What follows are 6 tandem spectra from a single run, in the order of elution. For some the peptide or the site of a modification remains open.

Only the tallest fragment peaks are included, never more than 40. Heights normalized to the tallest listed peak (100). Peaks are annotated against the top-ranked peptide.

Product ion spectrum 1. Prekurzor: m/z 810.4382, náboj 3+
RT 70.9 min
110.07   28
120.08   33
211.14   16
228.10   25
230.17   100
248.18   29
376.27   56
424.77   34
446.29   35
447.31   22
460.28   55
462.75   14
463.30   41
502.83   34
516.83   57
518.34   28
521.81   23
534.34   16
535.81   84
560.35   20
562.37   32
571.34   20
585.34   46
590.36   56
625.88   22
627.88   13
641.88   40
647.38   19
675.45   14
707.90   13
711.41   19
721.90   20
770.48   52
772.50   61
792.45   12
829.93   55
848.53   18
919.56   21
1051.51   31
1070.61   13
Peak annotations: [(120.08, "imm. F"), (230.17, "cleaved tag"), (376.27, "y1"), (424.77, "b3^2+"), (447.31, "y2"), (460.28, "b4^2+"), (516.83, "b5^2+"), (518.34, "y3"), (590.36, "b6^2+"), (625.88, "b7^2+"), (647.38, "y4"), (848.53, "b3"), (919.56, "b4"), (1051.51, "y8")]
Proposed peptide: [TMT6plex]-K[TMT6plex]FNALFAQGN[Ammonia-loss]YSEAAK[TMT6plex], leaning
Neutral mass: 2428.293 Da

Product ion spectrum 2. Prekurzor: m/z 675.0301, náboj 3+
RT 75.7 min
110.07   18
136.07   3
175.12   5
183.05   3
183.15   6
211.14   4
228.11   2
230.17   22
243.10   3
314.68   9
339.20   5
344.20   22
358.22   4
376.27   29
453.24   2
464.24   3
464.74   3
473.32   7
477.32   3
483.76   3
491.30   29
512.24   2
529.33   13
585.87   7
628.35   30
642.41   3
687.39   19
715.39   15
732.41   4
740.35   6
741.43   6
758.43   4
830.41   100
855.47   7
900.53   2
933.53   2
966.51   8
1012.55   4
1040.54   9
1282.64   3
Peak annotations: nothing assigned
Proposed peptide: no reliable match
Neutral mass: 2022.068 Da

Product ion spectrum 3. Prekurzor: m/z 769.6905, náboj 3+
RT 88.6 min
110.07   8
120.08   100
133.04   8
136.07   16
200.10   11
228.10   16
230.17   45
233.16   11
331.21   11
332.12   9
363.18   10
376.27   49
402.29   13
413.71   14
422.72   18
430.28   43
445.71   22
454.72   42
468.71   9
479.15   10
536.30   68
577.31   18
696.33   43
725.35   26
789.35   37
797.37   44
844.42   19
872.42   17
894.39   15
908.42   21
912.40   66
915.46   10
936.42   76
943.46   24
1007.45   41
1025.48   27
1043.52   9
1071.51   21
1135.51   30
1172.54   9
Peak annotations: [(120.08, "imm. F"), (133.04, "imm. C(cam)"), (200.10, "internal AQ"), (230.17, "cleaved tag"), (331.21, "b1"), (376.27, "y1"), (402.29, "a2"), (430.28, "b2"), (536.30, "y2"), (577.31, "b3"), (696.33, "y3"), (725.35, "b5-CH4SO"), (789.35, "b5"), (797.37, "y4"), (872.42, "b6-CH4SO"), (894.39, "y5-H2O"), (908.42, "a6"), (912.40, "y5"), (936.42, "b6"), (943.46, "b7-CH4SO"), (1007.45, "b7"), (1025.48, "y6"), (1071.51, "b8-CH4SO"), (1135.51, "b8"), (1172.54, "y7")]
Proposed peptide: [TMT6plex]-TVM[Oxidation]D[Dehydrated]DFAQFLDTC[Carbamidomethyl]C[Carbamidomethyl]K[TMT6plex], tentative; alternatively [TMT6plex]-TVM[Oxidation]DD[Dehydrated]FAQFLDTC[Carbamidomethyl]C[Carbamidomethyl]K[TMT6plex], tentative
Neutral mass: 2306.050 Da

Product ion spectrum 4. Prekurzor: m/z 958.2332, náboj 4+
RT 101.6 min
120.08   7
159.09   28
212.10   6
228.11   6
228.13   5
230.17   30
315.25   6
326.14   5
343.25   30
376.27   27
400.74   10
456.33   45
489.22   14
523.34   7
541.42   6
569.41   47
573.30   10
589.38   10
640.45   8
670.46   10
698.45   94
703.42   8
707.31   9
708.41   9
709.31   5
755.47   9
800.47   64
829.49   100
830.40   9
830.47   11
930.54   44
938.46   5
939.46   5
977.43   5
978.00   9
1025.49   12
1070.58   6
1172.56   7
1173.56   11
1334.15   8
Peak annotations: [(120.08, "imm. F"), (159.09, "imm. W"), (230.17, "cleaved tag"), (326.14, "internal PNN"), (376.27, "y1"), (400.74, "y5^2+"), (573.30, "b3"), (589.38, "y3"), (703.42, "y4"), (800.47, "y5"), (830.40, "b5"), (977.43, "b6")]
Proposed peptide: [TMT6plex]-EVDEQM[Oxidation]LNVQN[Deamidated]K[TMT6plex]NSSYFVEWIPNNVK[TMT6plex] as its M+1 isotope, doubtful; alternatively [TMT6plex]-EVDEQM[Oxidation]LNVQN[Deamidated]K[TMT6plex]N[Deamidated]SSYFVEWIPNNVK[TMT6plex], doubtful; alternatively [TMT6plex]-EVDEQM[Oxidation]LN[Deamidated]VQN[Deamidated]K[TMT6plex]NSSYFVEWIPNNVK[TMT6plex], doubtful; alternatively [TMT6plex]-EVDEQM[Oxidation]LN[Deamidated]VQNK[TMT6plex]N[Deamidated]SSYFVEWIPNNVK[TMT6plex], doubtful
Neutral mass: 3828.904 Da (M+1 peak)

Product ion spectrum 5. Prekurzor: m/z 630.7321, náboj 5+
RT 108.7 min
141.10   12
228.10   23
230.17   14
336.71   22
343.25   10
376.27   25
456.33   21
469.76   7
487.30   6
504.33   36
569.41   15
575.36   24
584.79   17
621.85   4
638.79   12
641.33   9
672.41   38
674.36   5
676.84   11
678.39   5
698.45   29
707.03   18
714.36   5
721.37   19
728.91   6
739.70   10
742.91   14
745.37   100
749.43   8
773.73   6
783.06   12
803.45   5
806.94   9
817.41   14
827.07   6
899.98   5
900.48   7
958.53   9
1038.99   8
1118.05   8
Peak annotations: [(230.17, "cleaved tag"), (336.71, "y4^2+"), (343.25, "b1"), (376.27, "y1"), (456.33, "b2"), (487.30, "y2-NH3"), (504.33, "y2"), (569.41, "b3"), (575.36, "y3"), (584.79, "y8^2+"), (621.85, "b8^2+"), (641.33, "y9^2+"), (672.41, "y4"), (676.84, "y10^2+"), (678.39, "b9^2+"), (698.45, "b4"), (742.91, "b10^2+"), (803.45, "y5"), (806.94, "b11^2+"), (958.53, "b6")]
Proposed peptide: [TMT6plex]-LLIEMEQRLEQGQAIDDLMPAQK[TMT6plex], carrying a sodium ion in place of a proton (+21.982 Da) at an undetermined site, fairly confident
Neutral mass: 3148.624 Da

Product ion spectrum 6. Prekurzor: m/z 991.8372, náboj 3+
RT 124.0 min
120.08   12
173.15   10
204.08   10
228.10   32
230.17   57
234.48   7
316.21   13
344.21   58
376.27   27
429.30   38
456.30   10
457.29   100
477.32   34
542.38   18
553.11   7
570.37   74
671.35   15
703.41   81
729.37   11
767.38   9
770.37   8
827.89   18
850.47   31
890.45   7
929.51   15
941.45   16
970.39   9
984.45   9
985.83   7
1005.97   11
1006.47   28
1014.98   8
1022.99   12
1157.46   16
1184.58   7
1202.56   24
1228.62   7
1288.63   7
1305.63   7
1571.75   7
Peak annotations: [(120.08, "imm. F"), (230.17, "cleaved tag"), (316.21, "a1"), (344.21, "b1"), (376.27, "y1"), (429.30, "a2"), (457.29, "b2"), (477.32, "y2"), (542.38, "a3"), (570.37, "b3"), (671.35, "y9^2+"), (703.41, "y4"), (850.47, "y5"), (929.51, "b6"), (985.83, "p-H2O^3+"), (1022.99, "y15^2+"), (1202.56, "y18^2+"), (1228.62, "y8"), (1571.75, "y11")]
Proposed peptide: [TMT6plex]-NIIPFDQMTIDDLNEIFPETK[TMT6plex], carrying a sodium ion in place of a proton (+21.982 Da) at an undetermined site, fairly confident
Neutral mass: 2972.490 Da

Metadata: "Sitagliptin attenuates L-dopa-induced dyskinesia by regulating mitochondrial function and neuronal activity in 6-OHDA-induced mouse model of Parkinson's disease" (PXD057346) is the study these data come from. This sample is of Mus musculus origin. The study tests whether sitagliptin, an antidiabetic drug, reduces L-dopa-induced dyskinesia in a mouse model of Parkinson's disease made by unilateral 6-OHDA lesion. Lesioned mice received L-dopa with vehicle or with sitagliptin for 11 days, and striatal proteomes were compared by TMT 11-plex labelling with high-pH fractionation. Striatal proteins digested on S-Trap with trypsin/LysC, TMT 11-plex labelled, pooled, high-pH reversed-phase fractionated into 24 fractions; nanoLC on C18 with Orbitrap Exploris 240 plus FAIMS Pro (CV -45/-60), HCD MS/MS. Recorded for this sample: run type: fraction series; material: striatum; mixed conditions: vehicle + L-dopa and sitagliptin + L-dopa; fraction: fraction 05. The sample was digested using trypsin. Precursors were fragmented using HCD; instrument: Orbitrap Exploris 240.